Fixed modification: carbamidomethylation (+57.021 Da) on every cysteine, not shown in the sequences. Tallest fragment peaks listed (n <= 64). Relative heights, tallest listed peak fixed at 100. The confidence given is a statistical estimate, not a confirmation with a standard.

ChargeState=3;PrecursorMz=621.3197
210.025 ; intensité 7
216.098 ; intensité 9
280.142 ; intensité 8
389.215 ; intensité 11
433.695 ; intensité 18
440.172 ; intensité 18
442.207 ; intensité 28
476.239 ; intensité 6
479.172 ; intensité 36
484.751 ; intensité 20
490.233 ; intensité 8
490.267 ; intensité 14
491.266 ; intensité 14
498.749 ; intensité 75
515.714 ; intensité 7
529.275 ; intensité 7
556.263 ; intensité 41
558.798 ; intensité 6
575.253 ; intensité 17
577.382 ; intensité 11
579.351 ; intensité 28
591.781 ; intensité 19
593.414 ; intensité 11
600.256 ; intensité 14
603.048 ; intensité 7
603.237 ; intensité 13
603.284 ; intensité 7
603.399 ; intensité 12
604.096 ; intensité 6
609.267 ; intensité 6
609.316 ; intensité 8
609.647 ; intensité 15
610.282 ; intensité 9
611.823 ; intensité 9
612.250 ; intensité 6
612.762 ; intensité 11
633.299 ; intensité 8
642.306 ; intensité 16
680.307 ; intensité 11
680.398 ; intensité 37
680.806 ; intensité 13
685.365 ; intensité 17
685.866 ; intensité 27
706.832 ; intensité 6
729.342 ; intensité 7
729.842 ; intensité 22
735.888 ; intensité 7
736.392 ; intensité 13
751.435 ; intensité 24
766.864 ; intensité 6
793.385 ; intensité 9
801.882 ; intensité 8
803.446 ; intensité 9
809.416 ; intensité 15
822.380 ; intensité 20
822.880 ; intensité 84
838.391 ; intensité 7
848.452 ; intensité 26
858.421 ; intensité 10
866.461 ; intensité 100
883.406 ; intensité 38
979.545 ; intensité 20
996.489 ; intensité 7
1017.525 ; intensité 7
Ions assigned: 579.351 (y5) | 680.398 (y6 +T) | 751.435 (y7 +A) | 866.461 (y8 +D) | 979.545 (y9 +I) | 883.406 (b7) | 442.207 (b7²⁺) | 996.489 (b8 +I) | 498.749 (b8²⁺) | 556.263 (b9²⁺ +D) | 591.781 (b10²⁺ +A) | 642.306 (b11²⁺ +T) | 801.882 (b14²⁺ +FTA) | 858.421 (b15²⁺ +L) | 848.452 (y8-H2O) | 433.695 (b7-NH3²⁺) | 490.233 (b8-NH3²⁺) | 633.299 (b11-H2O²⁺) | 706.832 (b12-H2O²⁺)
Sequences that fit:
- LNHQQDFIDATFTALK [99%]
Modified residues: none; Theoretical neutral mass: 1860.9370 Da; Precursor mass error: +0.1 ppm; Cleavages seen: 7 of 15; Neutral mass: 1860.937 Da; Order not fixed by the main ion series: L1-F7, F12-A14

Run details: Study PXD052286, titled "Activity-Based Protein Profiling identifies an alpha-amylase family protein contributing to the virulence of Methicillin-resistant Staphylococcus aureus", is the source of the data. The sample analysed here came from Staphylococcus aureus. Live cells labelled with biotinylated probes (2 µM) or DMSO, lysed in RIPA, streptavidin enrichment, on-bead trypsin digestion, C18 cleanup; nanoLC C18 60 min gradient, Orbitrap Exploris 480 DDA Top20; Proteome Discoverer 2.5. The sample: strain: USA300 JE2; material: cells; medium: tryptic soy agar with 100 mM MgCl2; time: 24 h growth; extract: streptavidin enrichment of probe-labelled proteins. Proteins were proteolysed with trypsin. Fragmentation mode: CID.